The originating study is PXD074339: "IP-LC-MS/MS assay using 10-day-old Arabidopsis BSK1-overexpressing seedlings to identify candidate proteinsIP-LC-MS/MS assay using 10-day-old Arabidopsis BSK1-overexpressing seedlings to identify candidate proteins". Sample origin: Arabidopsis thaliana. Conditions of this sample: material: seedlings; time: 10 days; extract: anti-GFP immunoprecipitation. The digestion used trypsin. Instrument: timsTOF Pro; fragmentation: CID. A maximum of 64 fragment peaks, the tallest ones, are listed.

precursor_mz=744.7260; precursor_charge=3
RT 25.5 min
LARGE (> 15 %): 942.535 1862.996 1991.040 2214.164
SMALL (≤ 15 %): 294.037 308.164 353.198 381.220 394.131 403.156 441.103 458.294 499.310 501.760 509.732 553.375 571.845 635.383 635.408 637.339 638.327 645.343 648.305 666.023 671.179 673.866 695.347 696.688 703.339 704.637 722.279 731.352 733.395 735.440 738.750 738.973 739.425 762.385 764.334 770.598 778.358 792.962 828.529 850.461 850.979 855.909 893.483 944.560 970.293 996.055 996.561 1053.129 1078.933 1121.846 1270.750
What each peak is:
394.131	int YDD
635.383	y12++
645.343	y18+++
648.305	b6
703.339	b13++
735.440	y14++
792.962	y15++
850.461	y16++
942.535	y9
1862.996	y17
1991.040	y19
Sequences that fit:
#1 QIGAYDDAEKAKN(deam)SIGIRPGK | 0.80
Neutral mass: 2231.156 Da